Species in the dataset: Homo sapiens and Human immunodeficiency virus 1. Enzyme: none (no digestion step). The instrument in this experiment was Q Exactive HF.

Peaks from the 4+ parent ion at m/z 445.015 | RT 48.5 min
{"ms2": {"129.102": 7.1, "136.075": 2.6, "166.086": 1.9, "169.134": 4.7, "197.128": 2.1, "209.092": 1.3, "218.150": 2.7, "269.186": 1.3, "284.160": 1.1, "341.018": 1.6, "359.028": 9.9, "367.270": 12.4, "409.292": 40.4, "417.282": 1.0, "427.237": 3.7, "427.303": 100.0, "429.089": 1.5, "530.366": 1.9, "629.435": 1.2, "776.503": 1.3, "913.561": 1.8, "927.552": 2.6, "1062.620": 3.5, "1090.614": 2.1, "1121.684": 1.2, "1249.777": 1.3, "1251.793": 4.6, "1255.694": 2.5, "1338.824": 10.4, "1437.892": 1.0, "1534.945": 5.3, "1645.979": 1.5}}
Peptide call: (+42.01)-AEPVSPLKHFVLAKKA (prob. 90%)
Modifications: acetylation on the N-terminus
Elemental formula: C84H137N21O21
Calculated mass: 1776.0298 Da
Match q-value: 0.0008
Protein match: Mitofusin-1 (MFN1, Q8IWA4)
Organism: Homo sapiens
Order not fixed by the main ion series: A1-E2, P6-K8, A13-K14, K15-A16
Peak labels:
- y2, 218.150
- y4, 417.282
- y5, 530.366
- y6, 629.435
- y7, 776.503
- y8, 913.561
- y11, 1251.793
- y12, 1338.824
- y13, 1437.892
- y14, 1534.945
- y15-H2O, 1645.979